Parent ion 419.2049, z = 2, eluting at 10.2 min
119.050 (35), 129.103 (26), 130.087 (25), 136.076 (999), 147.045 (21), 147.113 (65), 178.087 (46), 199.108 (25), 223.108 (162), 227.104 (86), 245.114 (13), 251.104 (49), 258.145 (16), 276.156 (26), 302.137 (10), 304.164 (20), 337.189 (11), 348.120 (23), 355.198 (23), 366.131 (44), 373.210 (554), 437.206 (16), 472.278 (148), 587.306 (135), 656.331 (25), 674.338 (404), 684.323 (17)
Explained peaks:
mz,ion
129.103,y(1)-H2O
130.087,y(1)-NH3
136.076,imm(Y)
147.113,y(1)
199.108,int. PE-CO
223.108,a(2)
227.104,int. PE
251.104,b(2)
258.145,y(2)-H2O
276.156,y(2)
302.137,int. SDV
348.120,b(3)-H2O
355.198,y(3)-H2O
366.131,b(3)
373.210,y(3)
472.278,y(4)
587.306,y(5)
656.331,y(6)-H2O
674.338,y(6)
What it could be:
  YSDVPEK | firm
Chemical formula: C37H56N8O14 | Calculated mass: 836.3916 Da | Explained intensity: 94% | Backbone bonds with an ion: 6 of 6 | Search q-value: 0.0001 | Residues whose order the peaks leave open: none

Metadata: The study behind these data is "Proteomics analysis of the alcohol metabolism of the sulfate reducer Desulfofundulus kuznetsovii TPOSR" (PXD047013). The sample is from Desulfofundulus sp. TPOSR. Sample details: strain: TPOSR (DSM 110707); genome: GCF_011393055.1; material: cells; treatment: lactate (20 mM) as electron donor; time: mid-exponential phase. Protease: trypsin. Acquired on Orbitrap Exploris 480 with HCD.